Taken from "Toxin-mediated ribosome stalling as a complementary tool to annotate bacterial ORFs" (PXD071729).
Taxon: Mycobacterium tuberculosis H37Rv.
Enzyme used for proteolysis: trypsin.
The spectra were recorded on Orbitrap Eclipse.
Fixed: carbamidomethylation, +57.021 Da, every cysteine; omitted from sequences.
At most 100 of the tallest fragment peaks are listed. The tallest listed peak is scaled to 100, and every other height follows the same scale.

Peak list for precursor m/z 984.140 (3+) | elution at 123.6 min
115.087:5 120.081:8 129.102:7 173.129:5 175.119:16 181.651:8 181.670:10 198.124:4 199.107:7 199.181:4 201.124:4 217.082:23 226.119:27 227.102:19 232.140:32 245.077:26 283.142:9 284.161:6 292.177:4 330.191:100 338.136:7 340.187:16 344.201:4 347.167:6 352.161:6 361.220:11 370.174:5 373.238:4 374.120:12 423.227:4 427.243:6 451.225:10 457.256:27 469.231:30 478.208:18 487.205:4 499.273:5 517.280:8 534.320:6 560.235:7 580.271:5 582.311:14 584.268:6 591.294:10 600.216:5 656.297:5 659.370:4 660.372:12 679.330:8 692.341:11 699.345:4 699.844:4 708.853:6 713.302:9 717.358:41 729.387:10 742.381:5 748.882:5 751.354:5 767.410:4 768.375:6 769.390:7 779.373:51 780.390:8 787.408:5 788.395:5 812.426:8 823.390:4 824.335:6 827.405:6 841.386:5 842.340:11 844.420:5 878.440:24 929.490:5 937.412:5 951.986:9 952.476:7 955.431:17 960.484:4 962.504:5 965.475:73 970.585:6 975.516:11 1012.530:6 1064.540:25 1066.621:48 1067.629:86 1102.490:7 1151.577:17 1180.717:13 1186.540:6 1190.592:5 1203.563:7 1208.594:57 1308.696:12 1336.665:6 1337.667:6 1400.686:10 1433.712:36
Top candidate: DEEPELELFTVTNPQGSVSVSTLMDGR, 0.99
PTMs: none; Intensity explained: 54%; Cleavages seen: 21 of 26; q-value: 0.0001; Species: Mycobacterium tuberculosis
Assigned peaks: Imm-F = 120.081 | internal TV-28 = 173.129 | y1 = 175.119 | internal PQ-28 = 198.124 | internal EP-28 = 199.107 | internal TV = 201.124 | a2 = 217.082 | internal PQ = 226.119 | internal EP = 227.102 | y2 = 232.140 | b2 = 245.077 | internal PQG = 283.142 | internal PEL = 340.187 | y3 = 347.167 | internal PQGS = 370.174 | b3 = 374.120 | internal EPEL = 469.231 | y4 = 478.208 | internal PELEL = 582.311 | y5 = 591.294 | b5 = 600.216 | y6 = 692.341 | y14-17^2 = 708.853 | b6 = 713.302 | y14^2 = 717.358 | internal PELELF = 729.387 | y7 = 779.373 | b7-18 = 824.335 | b7 = 842.340 | y8 = 878.440 | b8-18 = 937.412 | b8 = 955.431 | y9 = 965.475 | y10 = 1064.540 | b9 = 1102.490 | y11 = 1151.577 | y12-18 = 1190.592 | y12 = 1208.594 | y13 = 1336.665 | y13 isotope = 1337.667 | y14 = 1433.712